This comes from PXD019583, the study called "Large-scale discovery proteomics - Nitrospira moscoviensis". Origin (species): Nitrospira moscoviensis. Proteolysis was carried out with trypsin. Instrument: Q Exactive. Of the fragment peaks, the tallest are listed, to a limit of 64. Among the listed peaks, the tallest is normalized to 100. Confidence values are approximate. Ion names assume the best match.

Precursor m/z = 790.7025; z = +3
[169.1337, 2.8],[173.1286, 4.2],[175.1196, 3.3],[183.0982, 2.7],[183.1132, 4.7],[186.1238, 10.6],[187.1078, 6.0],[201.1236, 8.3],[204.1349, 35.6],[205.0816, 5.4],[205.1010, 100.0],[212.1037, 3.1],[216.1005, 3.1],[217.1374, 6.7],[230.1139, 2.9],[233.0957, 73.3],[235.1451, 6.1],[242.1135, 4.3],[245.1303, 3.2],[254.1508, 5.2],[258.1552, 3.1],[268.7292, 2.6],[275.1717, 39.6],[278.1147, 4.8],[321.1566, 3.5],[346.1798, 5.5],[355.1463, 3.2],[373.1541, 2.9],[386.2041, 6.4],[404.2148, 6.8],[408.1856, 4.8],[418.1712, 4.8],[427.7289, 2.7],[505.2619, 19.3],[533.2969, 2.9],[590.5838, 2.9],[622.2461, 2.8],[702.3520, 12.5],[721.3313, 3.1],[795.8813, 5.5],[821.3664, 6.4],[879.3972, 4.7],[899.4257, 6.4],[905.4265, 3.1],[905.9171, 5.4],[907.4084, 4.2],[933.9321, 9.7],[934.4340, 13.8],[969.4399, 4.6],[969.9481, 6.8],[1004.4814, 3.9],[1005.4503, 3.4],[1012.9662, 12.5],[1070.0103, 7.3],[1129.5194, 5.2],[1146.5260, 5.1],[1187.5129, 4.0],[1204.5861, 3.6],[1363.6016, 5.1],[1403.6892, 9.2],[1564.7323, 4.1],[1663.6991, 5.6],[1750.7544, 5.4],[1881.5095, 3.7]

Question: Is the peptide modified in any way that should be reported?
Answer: No reportable modification.

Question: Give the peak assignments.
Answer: internal IS-CO (173.1286), internal IS-H2O (183.1132), y2-H2O (186.1238), y2-NH3 (187.1078), internal IS (201.1236), y2 (204.1349), a2 (205.1010), internal SAG (216.1005), internal MI-CO (217.1374), b2 (233.0957), internal MI (245.1303), internal TR (258.1552), y3 (275.1717), internal GGY (278.1147), b3 (346.1798), y4-H2O (386.2041), y4 (404.2148), y5 (505.2619), y13++ (702.3520), y8 (821.3664), y17++ (905.4265), y18++ (933.9321), y18++ isotope (934.4340), y19++ (969.4399), y19++ isotope (969.9481), y20++ (1012.9662), y11 (1146.5260), y13 (1403.6892)

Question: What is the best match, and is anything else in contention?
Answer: TMISAGGYADTRPVESNDTEAGK
Chance of being right: 0.99
Also possible: none found

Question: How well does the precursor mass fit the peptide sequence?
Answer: Compared with the calculated m/z (790.7008), the error amounts to +2.2 ppm.

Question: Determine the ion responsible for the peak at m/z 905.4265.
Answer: Ion y17++ is the peak at m/z 905.4265: the last 17 residues (GYADTRPVESNDTEAGK), charge 2+.